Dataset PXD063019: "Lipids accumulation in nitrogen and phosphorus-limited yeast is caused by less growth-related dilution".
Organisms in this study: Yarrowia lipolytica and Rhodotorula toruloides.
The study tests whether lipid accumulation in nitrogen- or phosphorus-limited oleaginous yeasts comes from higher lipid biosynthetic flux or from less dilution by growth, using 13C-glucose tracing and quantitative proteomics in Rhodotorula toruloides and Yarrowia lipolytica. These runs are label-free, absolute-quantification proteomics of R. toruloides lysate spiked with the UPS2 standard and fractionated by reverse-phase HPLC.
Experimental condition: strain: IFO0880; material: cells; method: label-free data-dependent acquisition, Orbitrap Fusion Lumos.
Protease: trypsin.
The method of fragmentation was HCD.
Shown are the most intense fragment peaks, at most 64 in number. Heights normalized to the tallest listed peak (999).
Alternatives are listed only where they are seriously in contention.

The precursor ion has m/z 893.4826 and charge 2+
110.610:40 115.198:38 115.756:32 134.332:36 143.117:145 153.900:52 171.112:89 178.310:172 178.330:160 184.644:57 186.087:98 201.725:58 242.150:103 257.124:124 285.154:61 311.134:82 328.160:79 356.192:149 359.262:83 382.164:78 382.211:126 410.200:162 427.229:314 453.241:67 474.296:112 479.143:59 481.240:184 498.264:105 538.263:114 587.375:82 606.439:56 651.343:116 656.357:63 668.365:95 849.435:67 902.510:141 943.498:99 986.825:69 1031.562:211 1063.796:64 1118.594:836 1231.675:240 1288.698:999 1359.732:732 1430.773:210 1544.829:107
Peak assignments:
  359.262 y3
  474.296 y4
  587.375 y5
  902.510 y8
  1031.562 y9
  1118.594 y10
  1231.675 y11
  1288.698 y12
  1359.732 y13
  1430.773 y14
  1544.829 y15
  171.112 b2
  242.150 b3
  356.192 b4
  427.229 b5
  498.264 b6
  668.365 b8
  410.200 b5-NH3
  481.240 b6-NH3
  538.263 b7-NH3
  651.343 b8-NH3
  143.117 a2
  186.087 internal AN
  257.124 internal ANA
  285.154 internal VAN
  328.160 internal ANAA
Best match: AVANAAGLSESEVLDLVK 0.99
Calculated monoisotopic mass: 1784.9520 Da | Explained intensity: 79% | Stretches of unproven order: A1-V2, S11-V13, L16-K18